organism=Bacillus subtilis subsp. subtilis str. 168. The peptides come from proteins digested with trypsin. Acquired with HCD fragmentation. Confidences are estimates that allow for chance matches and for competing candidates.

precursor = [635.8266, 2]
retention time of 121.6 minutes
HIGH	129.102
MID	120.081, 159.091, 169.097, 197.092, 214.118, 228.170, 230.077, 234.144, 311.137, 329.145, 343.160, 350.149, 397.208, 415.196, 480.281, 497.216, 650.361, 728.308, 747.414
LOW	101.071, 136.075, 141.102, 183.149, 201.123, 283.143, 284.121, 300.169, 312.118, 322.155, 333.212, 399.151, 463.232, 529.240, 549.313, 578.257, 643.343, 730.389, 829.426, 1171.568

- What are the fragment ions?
  F immonium (120.081) | Y immonium (136.075) | W immonium (159.091) | b2-NH3 (197.092) | b2 (214.118) | y2 (234.144) | b3-H2O (311.137) | b3-NH3 (312.118) | b3 (329.145) | y3 (333.212) | internal NDL (343.160) | internal DLW (415.196) | internal LWY (463.232) | y4 (480.281) | internal WYF (497.216) | internal NDLW (529.240) | internal DLWY (578.257) | y5 (643.343) | y6 (829.426) | y9 (1171.568)

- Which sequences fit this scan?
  {"VNDLWYFVKS": "almost certain, 99%"}

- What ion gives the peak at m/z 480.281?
  m/z 480.281 is identified as y4, representing the last 4 residues (FVKS), charge 1+.

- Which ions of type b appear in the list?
  b2 and b3.

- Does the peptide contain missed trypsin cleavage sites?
  No cut occurred after K9, so the count is 1.